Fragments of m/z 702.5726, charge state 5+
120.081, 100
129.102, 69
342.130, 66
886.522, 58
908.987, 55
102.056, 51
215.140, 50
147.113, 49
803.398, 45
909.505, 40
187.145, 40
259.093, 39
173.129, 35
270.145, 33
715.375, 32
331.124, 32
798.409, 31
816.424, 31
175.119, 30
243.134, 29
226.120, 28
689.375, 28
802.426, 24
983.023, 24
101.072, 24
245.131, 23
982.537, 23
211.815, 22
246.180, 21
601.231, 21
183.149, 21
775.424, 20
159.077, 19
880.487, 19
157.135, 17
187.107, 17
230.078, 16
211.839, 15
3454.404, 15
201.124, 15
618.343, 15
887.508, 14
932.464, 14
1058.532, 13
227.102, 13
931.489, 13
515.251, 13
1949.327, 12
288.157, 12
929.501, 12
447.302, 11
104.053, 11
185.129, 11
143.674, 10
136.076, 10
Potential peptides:
* NDKPFITLEEASSLFGPLTHGRPDPLTESIVK (90%)
Modified residues: none
Chemical formula: C158H250N40O50
Theoretical neutral mass: 3507.8249 Da
Bond coverage: 12 of 31
Observed mass: 3507.827 Da
Stretches of unproven order: N1-D2, K3-I6, E10-L14, P17-L18, T19-D24, P25-I30
Peak labels:
120.081, 100 [imm(F)]
129.102, 69 [y1-H2O]
342.130, 66 [n/a]
886.522, 58 [y8]
908.987, 55 [y17^2]
102.056, 51 [imm(E)]
215.140, 50 [y4-NH3^2]
147.113, 49 [y1]
803.398, 45 [n/a]
909.505, 40 [n/a]
187.145, 40 [n/a]
259.093, 39 [n/a]
173.129, 35 [n/a]
270.145, 33 [internal-SSL-H2O]
715.375, 32 [b6]
331.124, 32 [n/a]
798.409, 31 [b7-H2O]
816.424, 31 [b7]
175.119, 30 [n/a]
243.134, 29 [n/a]
226.120, 28 [n/a]
689.375, 28 [n/a]
802.426, 24 [n/a]
983.023, 24 [n/a]
101.072, 24 [n/a]
245.131, 23 [n/a]
982.537, 23 [y18^2]
211.815, 22 [n/a]
246.180, 21 [y2]
601.231, 21 [n/a]
183.149, 21 [n/a]
775.424, 20 [y14^2]
159.077, 19 [n/a]
880.487, 19 [y16^2]
157.135, 17 [n/a]
187.107, 17 [n/a]
230.078, 16 [b2]
211.839, 15 [n/a]
3454.404, 15 [n/a]
201.124, 15 [n/a]
618.343, 15 [n/a]
887.508, 14 [n/a]
932.464, 14 [n/a]
1058.532, 13 [b9]
227.102, 13 [n/a]
931.489, 13 [n/a]
515.251, 13 [n/a]
1949.327, 12 [n/a]
288.157, 12 [internal-SSL]
929.501, 12 [b8]
447.302, 11 [n/a]
104.053, 11 [n/a]
185.129, 11 [n/a]
143.674, 10 [n/a]
136.076, 10 [n/a]

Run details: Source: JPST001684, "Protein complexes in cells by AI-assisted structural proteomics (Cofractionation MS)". Organism of origin: Bacillus subtilis subsp. subtilis str. 168. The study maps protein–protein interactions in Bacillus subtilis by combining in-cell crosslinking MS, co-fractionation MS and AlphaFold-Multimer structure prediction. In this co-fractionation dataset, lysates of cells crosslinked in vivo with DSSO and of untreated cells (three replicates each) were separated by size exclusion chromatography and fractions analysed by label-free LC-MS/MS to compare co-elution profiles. Experimental condition: strain: 168. Enzyme: trypsin. Instrument = Q Exactive.